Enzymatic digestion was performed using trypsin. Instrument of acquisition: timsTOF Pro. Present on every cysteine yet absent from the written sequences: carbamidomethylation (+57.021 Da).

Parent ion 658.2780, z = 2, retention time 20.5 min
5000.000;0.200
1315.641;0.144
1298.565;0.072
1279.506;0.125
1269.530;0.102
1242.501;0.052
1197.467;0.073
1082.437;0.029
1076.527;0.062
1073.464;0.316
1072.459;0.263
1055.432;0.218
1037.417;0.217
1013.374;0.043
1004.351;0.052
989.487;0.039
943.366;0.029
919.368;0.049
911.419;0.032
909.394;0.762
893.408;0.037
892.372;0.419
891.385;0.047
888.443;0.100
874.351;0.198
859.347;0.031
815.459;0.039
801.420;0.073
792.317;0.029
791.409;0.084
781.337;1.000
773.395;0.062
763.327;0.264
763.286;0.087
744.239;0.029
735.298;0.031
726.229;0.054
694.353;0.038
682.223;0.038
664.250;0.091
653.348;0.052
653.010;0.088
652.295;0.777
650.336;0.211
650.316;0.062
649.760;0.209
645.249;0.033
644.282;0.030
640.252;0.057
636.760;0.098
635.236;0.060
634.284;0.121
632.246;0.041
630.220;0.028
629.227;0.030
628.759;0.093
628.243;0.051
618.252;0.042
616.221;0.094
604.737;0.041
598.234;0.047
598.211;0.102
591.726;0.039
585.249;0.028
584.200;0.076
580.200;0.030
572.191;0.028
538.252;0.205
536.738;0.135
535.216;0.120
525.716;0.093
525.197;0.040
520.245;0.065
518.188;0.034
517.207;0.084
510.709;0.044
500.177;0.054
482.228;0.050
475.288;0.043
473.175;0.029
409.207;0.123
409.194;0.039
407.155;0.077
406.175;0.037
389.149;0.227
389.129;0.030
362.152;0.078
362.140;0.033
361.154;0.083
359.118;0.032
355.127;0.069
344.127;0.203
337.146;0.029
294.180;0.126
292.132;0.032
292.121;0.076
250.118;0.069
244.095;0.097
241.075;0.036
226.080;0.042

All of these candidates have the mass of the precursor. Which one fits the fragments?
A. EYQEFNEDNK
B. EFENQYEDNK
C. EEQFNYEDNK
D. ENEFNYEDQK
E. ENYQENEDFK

E.

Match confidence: high
Fragment ions: {"b2-18": 226.080, "b2": 244.095, "y2": 294.180, "NED internal": 359.118, "b3-18": 389.149, "NYQ internal": 406.175, "b3": 407.155, "y3": 409.207, "b4-18": 517.207, "b4-17": 518.188, "y4-18": 520.245, "b4": 535.216, "y8^2": 536.738, "y4": 538.252, "y9-17^2": 585.249, "y5-18": 634.284, "p-17^2": 649.760, "y5": 652.295, "b5": 664.250, "y6-18": 763.327, "y6": 781.337, "y7-18": 891.385, "y7-17": 892.372, "y7": 909.394, "b8-18": 1004.351, "y8-17": 1055.432, "y8": 1072.459, "y8 isotope": 1073.464}